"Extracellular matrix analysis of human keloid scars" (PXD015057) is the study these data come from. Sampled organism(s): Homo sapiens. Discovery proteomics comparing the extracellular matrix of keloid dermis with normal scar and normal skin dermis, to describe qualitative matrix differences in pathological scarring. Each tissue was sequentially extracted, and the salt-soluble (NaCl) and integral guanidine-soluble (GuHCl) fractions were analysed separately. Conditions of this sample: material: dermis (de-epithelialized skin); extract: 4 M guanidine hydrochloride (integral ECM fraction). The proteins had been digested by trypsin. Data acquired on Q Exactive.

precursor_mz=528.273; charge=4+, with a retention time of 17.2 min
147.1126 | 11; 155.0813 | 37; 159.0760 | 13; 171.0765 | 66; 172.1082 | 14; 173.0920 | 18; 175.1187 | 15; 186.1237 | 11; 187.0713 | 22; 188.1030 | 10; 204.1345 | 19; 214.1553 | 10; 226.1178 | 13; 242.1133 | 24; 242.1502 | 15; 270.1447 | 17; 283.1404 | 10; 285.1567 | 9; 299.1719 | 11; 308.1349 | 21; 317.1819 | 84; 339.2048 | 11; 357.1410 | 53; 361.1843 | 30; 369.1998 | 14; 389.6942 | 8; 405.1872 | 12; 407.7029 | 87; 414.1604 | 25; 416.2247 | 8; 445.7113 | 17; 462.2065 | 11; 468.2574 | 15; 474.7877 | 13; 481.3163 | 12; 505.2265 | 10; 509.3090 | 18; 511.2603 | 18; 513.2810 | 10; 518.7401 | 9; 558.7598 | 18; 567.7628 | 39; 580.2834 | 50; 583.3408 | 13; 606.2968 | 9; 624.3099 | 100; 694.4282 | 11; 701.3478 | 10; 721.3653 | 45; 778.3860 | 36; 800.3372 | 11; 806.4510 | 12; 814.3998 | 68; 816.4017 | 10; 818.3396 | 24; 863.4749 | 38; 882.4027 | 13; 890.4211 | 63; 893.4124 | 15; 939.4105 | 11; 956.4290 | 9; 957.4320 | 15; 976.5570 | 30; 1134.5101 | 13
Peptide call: GPQGKPGLAGLP[Oxidation]GADGPP[Oxidation]GHP[Oxidation]GK (70%) or another sequence or form (30%)
Fragment ions:
147.1126 | 11 y1; 155.0813 | 37 b2; 159.0760 | 13 n/a; 171.0765 | 66 n/a; 172.1082 | 14 n/a; 173.0920 | 18 n/a; 175.1187 | 15 n/a; 186.1237 | 11 y2-H2O; 187.0713 | 22 n/a; 188.1030 | 10 n/a; 204.1345 | 19 y2; 214.1553 | 10 n/a; 226.1178 | 13 b5-NH3++; 242.1133 | 24 internal P[Oxidation]GA; 242.1502 | 15 internal GLA; 270.1447 | 17 n/a; 283.1404 | 10 b3; 285.1567 | 9 n/a; 299.1719 | 11 y3-H2O; 308.1349 | 21 internal P[Oxidation]GH; 317.1819 | 84 y3; 339.2048 | 11 internal PGLA; 357.1410 | 53 internal P[Oxidation]GAD; 361.1843 | 30 y7++; 369.1998 | 14 n/a; 389.6942 | 8 y8++; 405.1872 | 12 internal PP[Oxidation]GH; 407.7029 | 87 n/a; 414.1604 | 25 internal P[Oxidation]GADG; 416.2247 | 8 n/a; 445.7113 | 17 n/a; 462.2065 | 11 n/a; 468.2574 | 15 b5; 474.7877 | 13 n/a; 481.3163 | 12 n/a; 505.2265 | 10 n/a; 509.3090 | 18 internal PGLAGL; 511.2603 | 18 y5; 513.2810 | 10 n/a; 518.7401 | 9 n/a; 558.7598 | 18 y12-H2O++; 567.7628 | 39 y12++; 580.2834 | 50 n/a; 583.3408 | 13 n/a; 606.2968 | 9 n/a; 624.3099 | 100 y6; 694.4282 | 11 n/a; 701.3478 | 10 n/a; 721.3653 | 45 y7; 778.3860 | 36 y8; 800.3372 | 11 n/a; 806.4510 | 12 b9; 814.3998 | 68 n/a; 816.4017 | 10 n/a; 818.3396 | 24 n/a; 863.4749 | 38 b10; 882.4027 | 13 n/a; 890.4211 | 63 n/a; 893.4124 | 15 y9; 939.4105 | 11 n/a; 956.4290 | 9 n/a; 957.4320 | 15 n/a; 976.5570 | 30 b11; 1134.5101 | 13 y12